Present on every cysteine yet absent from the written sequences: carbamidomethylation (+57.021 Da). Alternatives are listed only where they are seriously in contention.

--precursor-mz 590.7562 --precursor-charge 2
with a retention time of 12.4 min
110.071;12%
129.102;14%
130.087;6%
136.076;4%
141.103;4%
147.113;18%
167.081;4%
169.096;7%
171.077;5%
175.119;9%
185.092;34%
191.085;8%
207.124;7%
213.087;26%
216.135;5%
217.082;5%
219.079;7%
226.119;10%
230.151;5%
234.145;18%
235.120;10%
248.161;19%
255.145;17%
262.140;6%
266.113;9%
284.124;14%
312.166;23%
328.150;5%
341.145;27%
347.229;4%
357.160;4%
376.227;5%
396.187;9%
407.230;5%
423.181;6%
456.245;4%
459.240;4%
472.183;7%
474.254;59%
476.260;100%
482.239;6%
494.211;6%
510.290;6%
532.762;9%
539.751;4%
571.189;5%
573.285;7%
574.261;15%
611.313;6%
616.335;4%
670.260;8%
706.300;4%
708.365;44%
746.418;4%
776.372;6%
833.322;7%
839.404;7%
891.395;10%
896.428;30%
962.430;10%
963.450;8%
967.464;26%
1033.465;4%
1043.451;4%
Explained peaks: 175.119 is y1 +R | 616.335 is y5 | 776.372 is y6 +C | 891.395 is y7 +D | 962.430 is y8 +A | 1033.465 is y9 +A | 219.079 is b2 +M(ox)A | 226.119 is b3-CH4SO | 341.145 is b4-CH4SO | 191.085 is a2
Likeliest peptide: M(ox)AADCAQELR
Chance of being right: 90%
Modified residues: oxidation on M1
Elemental formula: C45H77N15O18S2
Calculated monoisotopic mass: 1179.5012 Da
Protein's organism: Bos taurus
Stretches of unproven order: A6-L9

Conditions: The sample derives from Bos taurus. Sample details: strain: Holstein; material: rumen epithelium. Digestion was done with trypsin. Fragmentation was carried out by HCD, with Q Exactive HF as the instrument.